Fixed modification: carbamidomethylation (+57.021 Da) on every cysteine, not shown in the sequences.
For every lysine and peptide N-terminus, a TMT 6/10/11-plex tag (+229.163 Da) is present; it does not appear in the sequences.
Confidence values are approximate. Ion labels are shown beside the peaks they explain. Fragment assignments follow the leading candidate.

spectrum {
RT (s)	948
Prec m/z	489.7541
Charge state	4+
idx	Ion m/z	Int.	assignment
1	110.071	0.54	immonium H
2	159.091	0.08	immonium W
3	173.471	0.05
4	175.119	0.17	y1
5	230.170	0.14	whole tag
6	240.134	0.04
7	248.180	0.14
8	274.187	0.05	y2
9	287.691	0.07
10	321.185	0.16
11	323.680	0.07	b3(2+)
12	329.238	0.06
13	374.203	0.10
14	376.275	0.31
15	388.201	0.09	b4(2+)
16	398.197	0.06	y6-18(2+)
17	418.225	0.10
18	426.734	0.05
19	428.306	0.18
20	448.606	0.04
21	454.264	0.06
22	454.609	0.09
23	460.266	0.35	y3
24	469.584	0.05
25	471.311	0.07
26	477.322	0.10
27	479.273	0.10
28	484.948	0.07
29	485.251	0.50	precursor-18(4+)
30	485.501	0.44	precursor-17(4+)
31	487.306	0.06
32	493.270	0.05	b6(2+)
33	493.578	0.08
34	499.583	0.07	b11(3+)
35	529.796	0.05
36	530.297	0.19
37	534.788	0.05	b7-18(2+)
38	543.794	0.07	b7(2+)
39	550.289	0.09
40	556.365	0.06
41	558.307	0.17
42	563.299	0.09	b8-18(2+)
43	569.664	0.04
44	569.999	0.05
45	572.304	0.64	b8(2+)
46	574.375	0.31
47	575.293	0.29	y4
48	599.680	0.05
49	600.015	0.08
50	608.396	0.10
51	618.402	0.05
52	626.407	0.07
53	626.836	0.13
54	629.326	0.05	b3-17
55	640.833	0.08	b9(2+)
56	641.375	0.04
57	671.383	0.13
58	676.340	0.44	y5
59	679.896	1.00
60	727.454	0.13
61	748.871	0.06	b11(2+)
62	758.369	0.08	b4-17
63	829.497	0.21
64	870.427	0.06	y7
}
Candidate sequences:
* MEREPLTGHTDWVR: confident, 99%
Calculated monoisotopic mass: 1954.9886 Da; Mass error: -0.7 ppm; Matched intensity: 48%; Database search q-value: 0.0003; Source protein: Protein transport protein SEC13 (SEC13, G0SA60); Residues: 208-221; Protein's organism: Chaetomium thermophilum; Measured neutral mass: 1954.987 Da; Order not fixed by the main ion series: M1-R3, P5-L6

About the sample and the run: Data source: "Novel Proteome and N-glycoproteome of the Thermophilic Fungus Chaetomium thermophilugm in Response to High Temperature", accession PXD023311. Taxon: Thermochaetoides thermophila. Experimental condition: strain: CGMCC 3.17990; material: mycelium; medium: CCM medium; time: 3 days growth; temperature: 30, 50 and 55 °C mixed in one TMT set; fraction: 17. Peptides were produced with trypsin as the protease. How were the spectra acquired? On Q Exactive Plus, using HCD.